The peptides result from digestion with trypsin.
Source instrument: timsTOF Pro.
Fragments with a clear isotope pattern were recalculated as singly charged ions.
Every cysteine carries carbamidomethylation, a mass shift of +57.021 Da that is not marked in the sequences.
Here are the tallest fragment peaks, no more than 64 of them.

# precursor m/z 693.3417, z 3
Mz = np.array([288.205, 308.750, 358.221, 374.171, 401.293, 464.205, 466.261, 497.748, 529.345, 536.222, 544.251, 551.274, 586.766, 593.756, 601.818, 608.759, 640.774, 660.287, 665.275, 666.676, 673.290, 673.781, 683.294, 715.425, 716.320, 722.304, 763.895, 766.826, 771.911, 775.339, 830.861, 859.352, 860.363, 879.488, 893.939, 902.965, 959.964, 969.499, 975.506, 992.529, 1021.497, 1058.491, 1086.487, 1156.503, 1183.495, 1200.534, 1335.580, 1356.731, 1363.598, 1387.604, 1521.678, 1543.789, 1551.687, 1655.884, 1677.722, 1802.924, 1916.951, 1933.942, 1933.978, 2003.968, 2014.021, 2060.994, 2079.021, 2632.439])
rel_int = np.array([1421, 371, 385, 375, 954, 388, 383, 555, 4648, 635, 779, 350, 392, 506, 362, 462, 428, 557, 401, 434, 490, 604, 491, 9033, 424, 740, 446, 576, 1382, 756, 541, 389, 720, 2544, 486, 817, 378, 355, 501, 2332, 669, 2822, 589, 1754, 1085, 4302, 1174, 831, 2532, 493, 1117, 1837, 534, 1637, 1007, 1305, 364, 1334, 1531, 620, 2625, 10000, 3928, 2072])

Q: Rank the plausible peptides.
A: GSMM(+15.99)LWHNLNYWQLLR
Reliability: 0.85
Competing matches: GSM(+15.99)MLWHNLNYWQLLR 0.15
The site of the modification is ambiguous.

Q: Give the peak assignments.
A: 288.21 (y2), 358.22 (y5++), 401.29 (y3), 529.35 (y4), 536.22 (b5), 551.27 (LWHN internal), 601.82 (y9-NH3++), 673.29 (b11-H2O++), 673.78 (b11-NH3++), 715.43 (y5), 722.30 (b6), 766.83 (b12-NH3++), 771.91 (y11++), 775.34 (b12++), 830.86 (b13-NH3++), 859.35 (b7), 975.51 (y7-NH3), 992.53 (y7), 1058.49 (a9), 1086.49 (b9), 1183.50 (b10-NH3), 1200.53 (b10), 1356.73 (y10), 1363.60 (b11), 1655.88 (y12), 1677.72 (b13), 1802.92 (y13), 1916.95 (y14-NH3), 1933.94 (y14), 2003.97 (y15-NH3)

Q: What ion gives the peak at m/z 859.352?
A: Identity of m/z 859.352: b7 - the first 7 residues (GSMMLWH), charge 1+.

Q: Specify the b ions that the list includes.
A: b5, b6, b7, b9, b10, b11, b12 and b13.